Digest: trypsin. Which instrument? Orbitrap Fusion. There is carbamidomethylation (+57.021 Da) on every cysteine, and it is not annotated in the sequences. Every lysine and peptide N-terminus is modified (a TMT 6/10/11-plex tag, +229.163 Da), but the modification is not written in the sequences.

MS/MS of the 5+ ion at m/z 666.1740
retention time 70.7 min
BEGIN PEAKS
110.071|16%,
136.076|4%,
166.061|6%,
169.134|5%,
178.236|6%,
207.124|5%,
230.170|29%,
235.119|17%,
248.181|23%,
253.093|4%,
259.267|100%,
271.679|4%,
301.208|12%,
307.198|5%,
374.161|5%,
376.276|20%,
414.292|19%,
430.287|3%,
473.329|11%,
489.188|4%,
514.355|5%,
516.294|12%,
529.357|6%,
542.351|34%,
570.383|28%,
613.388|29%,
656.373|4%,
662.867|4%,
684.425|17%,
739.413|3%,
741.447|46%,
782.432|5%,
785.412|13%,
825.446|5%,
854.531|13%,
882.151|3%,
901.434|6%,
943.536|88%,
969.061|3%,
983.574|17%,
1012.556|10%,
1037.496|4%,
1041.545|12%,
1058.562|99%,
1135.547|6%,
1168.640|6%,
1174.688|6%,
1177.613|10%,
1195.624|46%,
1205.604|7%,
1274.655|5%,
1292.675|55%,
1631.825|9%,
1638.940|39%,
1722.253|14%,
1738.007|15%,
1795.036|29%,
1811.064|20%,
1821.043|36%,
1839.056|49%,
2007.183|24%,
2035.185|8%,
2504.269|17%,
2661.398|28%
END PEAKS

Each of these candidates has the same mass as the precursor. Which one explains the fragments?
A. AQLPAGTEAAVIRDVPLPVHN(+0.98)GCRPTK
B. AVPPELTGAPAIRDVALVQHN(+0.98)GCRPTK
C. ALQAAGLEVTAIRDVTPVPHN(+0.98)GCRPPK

Choice C (ALQAAGLEVTAIRDVTPVPHN(+0.98)GCRPPK).

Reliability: secure
Peak identities: y7 (1058.562); y6 (943.536); y9 (1292.675); b16 (1839.056); b6 (741.447); y8 (1195.624); b14 (1638.940); b16-H2O (1821.043); b3 (542.351); tag ion (230.170); b4 (613.388); y3 (570.383); a18 (2007.183); y1 (376.276); a16 (1811.064); b2 (414.292); int(PH) (235.119); b5 (684.425); b8 (983.574); Imm-H (110.071); b15 (1738.007); b7 (854.531); y7-NH3 (1041.545); b1 (301.208); y2 (473.329); b18 (2035.185); int(PH-CO) (207.124); int(GCR) (374.161); a3 (514.355); int(N(+0.98)GCR) (489.188); int(HN(+0.98)) (253.093)